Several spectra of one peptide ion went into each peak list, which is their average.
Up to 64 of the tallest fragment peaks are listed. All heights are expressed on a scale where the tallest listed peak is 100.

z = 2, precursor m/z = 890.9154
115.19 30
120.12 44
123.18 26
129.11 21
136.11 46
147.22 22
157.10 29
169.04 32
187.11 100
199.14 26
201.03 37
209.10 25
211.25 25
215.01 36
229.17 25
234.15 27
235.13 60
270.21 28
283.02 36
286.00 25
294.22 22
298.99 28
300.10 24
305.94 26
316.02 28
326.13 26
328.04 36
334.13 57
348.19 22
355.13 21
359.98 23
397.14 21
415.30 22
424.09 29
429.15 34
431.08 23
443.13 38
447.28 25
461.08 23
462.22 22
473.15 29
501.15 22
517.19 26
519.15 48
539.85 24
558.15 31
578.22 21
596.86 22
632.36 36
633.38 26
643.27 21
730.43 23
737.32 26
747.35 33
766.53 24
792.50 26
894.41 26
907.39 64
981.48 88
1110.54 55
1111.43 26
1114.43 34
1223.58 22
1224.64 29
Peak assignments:
120.12	imm(F)
129.11	y1-H2O
147.22	y1
187.11	a2
215.01	b2
234.15	y2
328.04	b3
348.19	y4
443.13	b4
501.15	y6-H2O
519.15	y6
558.15	b5
632.36	y7
643.27	a6
747.35	y8
894.41	y9
981.48	y10
1110.54	y11
1111.43	y11 iso1
1223.58	y12
Ranked matches:
* DVLDDLESFDLGNGGSK (confidence 99%)
Modifications: none; Formula: C75H117N19O31; Calculated monoisotopic mass: 1779.8163 Da; Bond coverage: 13 of 16; Residues the ladder does not order: D1-V2, G12-N13

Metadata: The sample derives from Zea mays. Fragmentation technique: HCD. Expect fragment mass errors of up to 0.5 m/z.